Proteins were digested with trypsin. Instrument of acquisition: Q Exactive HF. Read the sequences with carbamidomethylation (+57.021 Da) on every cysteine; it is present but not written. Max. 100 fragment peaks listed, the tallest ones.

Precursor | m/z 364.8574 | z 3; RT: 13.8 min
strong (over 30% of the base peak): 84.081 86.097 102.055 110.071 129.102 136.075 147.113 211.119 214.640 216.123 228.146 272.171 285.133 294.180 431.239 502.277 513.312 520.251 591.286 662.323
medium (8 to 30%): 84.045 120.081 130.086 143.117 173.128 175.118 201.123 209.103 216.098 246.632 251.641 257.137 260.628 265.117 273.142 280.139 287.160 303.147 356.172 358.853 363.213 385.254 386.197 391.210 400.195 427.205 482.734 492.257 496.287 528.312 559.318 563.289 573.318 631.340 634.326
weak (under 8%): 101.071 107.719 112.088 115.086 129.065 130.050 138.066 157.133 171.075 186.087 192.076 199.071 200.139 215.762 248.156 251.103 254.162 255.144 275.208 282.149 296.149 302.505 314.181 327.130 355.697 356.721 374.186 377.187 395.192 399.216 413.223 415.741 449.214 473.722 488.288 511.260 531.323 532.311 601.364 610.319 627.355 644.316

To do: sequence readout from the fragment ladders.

The precursor is at m/z 364.8574, its charge is 3+, and its neutral mass is 1091.550 Da.

y ions read from the C-terminal end; the starting point is water plus a proton (19.018):
y1 147.113: +128.095 = K
y2 294.180: +147.067 = F
y3 431.239: +137.059 = H
y4 502.277: +71.038 = A
y5 573.318: +71.041 = A
Delta mass, final y ion to intact peptide (MH+): 519.24 = a stretch that the mass alone does not identify

b ladder, starting at 1.007 for a proton, read from the N-terminus:
b2 228.146: +227.139 = perhaps A + R, or L/I + N, or Q + V (order unknown)
b3 391.210: +163.064 = Y
b4 520.251: +129.041 = E
b5 591.286: +71.035 = A
b6 662.323: +71.037 = A
What is left from the last b ion to MH+ less water: 412.22 = a stretch that the mass alone does not identify

So far the sequence reads <gap 227.139>YEAAHFK, with masses in place of the unread parts.

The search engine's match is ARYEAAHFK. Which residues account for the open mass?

227.139 = AR (calculated 227.138)
Whole peptide: calculated 1091.551 Da, measured 1091.550.

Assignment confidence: 99%
Explained peaks: y1 147.113, y2 294.180, y3 431.239, y3++ 216.123, y4 502.277, y4++ 251.641, y5 573.318, y5++ 287.160, y8++ 511.260, b2 228.146, b3 391.210, b4 520.251, b4++ 260.628, b5 591.286, b5++ 296.149, b6 662.323, b7++ 400.195, y1-H2O 129.102, y1-NH3 130.086, b2-NH3 211.119, b3-NH3 374.186, b6-H2O 644.316, a3 363.213, a4 492.257, a5 563.289, a6 634.326, prec-H2O+++ 358.853, internal-AH 209.103, internal-HF-CO 257.137, internal-AAH 280.139, internal-HF 285.133, internal-AHF 356.172, internal-AAHF 427.205, internal-RYE 449.214, imm E-H2O 84.045, imm K-NH3 84.081, imm E 102.055, imm H 110.071, imm R-NH3 112.088, imm F 120.081, imm Y 136.075